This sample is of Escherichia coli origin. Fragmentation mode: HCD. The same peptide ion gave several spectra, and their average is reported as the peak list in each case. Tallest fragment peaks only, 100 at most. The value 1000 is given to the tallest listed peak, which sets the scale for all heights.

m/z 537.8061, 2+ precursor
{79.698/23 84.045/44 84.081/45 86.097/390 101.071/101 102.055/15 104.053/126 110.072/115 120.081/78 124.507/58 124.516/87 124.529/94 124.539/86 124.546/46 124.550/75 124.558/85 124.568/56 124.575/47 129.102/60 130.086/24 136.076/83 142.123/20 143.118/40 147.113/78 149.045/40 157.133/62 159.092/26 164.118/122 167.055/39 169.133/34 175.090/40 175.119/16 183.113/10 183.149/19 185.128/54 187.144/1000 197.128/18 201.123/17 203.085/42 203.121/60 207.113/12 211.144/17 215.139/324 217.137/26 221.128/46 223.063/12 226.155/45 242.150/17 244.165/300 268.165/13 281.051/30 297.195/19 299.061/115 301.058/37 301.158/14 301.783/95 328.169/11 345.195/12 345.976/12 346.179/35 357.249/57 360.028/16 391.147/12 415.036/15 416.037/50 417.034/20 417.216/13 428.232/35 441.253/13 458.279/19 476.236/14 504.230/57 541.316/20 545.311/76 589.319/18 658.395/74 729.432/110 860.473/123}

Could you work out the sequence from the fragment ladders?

Converting the precursor at m/z 537.8061 (2+) to neutral mass gives 1073.598 Da.

y ladder, starting at 19.018 for water plus a proton, read from the C-terminus:
y1 147.113: +128.095 = K
y2 244.165: +97.052 = P
y3 357.249: +113.084 = L/I
y5 545.311: +188.062 = perhaps G + M, or S + T (order unknown)
y6 658.395: +113.084 = L/I
y7 729.432: +71.037 = A
y8 860.473: +131.041 = M
Taking the last y ion from MH+ leaves 214.13 = perhaps L/I + T (order unknown)

b ions read from the N-terminal end; the starting point is a proton (1.007):
b2 215.139: +214.132 = perhaps L/I + T (order unknown)
b3 346.179: +131.040 = M
b4 417.216: +71.037 = A

That gives {214.132}MAL{188.062}LPK; these steps do not settle the rest. Read L as L or I.

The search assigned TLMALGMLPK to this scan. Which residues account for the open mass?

214.132 = TL (calculated 214.132)
188.062 = GM (calculated 188.062)
Calculated mass 1073.598 Da; observed 1073.598 Da.

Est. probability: 99%
What each peak is:
- a2, 187.144
- immonium L/I, 86.097
- b2, 215.139
- y2, 244.165
- immonium M, 104.053
- y8, 860.473
- y7, 729.432
- y1, 147.113
- y5, 545.311
- y6, 658.395
- int(AL-CO), 157.133
- y1-H2O, 129.102
- y3, 357.249
- int(AL), 185.128
- immonium K-NH3, 84.081
- y2-H2O, 226.155
- int(MA), 203.085
- int(MA-CO), 175.090
- b3, 346.179
- y1-NH3, 130.086
- int(LP-CO), 183.149
- b2-H2O, 197.128
- int(ALG), 242.150
- int(LP), 211.144
- b4, 417.216
- b3-H2O, 328.169